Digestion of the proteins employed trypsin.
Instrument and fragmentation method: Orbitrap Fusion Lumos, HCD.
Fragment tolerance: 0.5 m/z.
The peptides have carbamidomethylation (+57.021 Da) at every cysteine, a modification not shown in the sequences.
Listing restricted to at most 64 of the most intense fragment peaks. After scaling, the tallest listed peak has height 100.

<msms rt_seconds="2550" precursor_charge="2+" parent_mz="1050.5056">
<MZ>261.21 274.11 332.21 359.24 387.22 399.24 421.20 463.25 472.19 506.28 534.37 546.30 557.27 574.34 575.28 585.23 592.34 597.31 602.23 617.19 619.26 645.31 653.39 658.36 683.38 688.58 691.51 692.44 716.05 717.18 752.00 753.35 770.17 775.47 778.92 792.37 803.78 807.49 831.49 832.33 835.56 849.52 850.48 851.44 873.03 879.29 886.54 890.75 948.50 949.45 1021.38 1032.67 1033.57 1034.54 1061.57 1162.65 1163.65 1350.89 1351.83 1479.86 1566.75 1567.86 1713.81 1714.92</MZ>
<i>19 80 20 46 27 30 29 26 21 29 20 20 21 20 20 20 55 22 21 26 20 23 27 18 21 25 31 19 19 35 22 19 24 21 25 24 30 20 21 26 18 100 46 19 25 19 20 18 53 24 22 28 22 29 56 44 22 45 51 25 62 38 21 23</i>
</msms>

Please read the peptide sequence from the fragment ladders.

At charge 2+, a precursor m/z of 1050.5056 gives a neutral mass of 2098.997 Da.

y series read C-terminus first; origin at water plus a proton (19.018):
y? 332.21: +313.19 = a gap of unknown composition
y? 463.25: +131.04 = M
y? 592.34: +129.09 = E
y? 691.51: +99.17 = V
y? 792.37: +100.86 = T
y? 849.52: +57.15 = G
y? 948.50: +98.98 = V
y? 1061.57: +113.07 = L/I
y? 1162.65: +101.08 = T
y? 1350.89: +188.24 = maybe G + M, or S + T; order not shown
y? 1479.86: +128.97 = E
y? 1566.75: +86.89 = S
y? 1713.81: +147.06 = F
From: last y ion; to: whole peptide (MH+); difference: 386.19 = a gap of unknown composition

Reading the b ions from the N-terminus, with a proton (1.007) as the start:
b? 274.11: +273.10 = maybe C(+57.02) + L/I, or S + W; order not shown
b? 387.22: +113.11 = L/I
b? 534.37: +147.15 = F
b? 807.49: +273.12 = maybe C(+57.02) + L/I, or S + W; order not shown

b 807.49 plus y 1350.89 differs from the neutral mass plus two protons by 57.37 = G
b 807.49 plus y 1162.65 differs from the neutral mass plus two protons by 130.87 = M

These singly charged ions give only part of the sequence: <273.10>LFSEGMTLVGTVEM<313.19>. L = Leu or Ile.

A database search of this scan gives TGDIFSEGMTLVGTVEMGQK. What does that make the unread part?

273.10 = TGD (calculated 273.096)
313.19 = GQK (calculated 313.175)
Its calculated mass is 2098.991 Da, and the precursor gives 2098.997.

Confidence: 0.99
Peak labels: 274.11: b3+, 332.21: y3+, 359.24: a4+, 387.22: b4+, 463.25: y4+, 506.28: a5+, 534.37: b5+, 574.34: y5-H2O+, 592.34: y5+, 691.51: y6+, 792.37: y7+, 807.49: b8+, 831.49: y8-H2O+, 832.33: y8-NH3+, 849.52: y8+, 850.48: y8+ isotope, 948.50: y9+, 949.45: y9+ isotope, 1021.38: b10-H2O+, 1061.57: y10+, 1162.65: y11+, 1163.65: y11+ isotope, 1350.89: y13+, 1479.86: y14+, 1566.75: y15+, 1567.86: y15+ isotope, 1713.81: y16+, 1714.92: y16+ isotope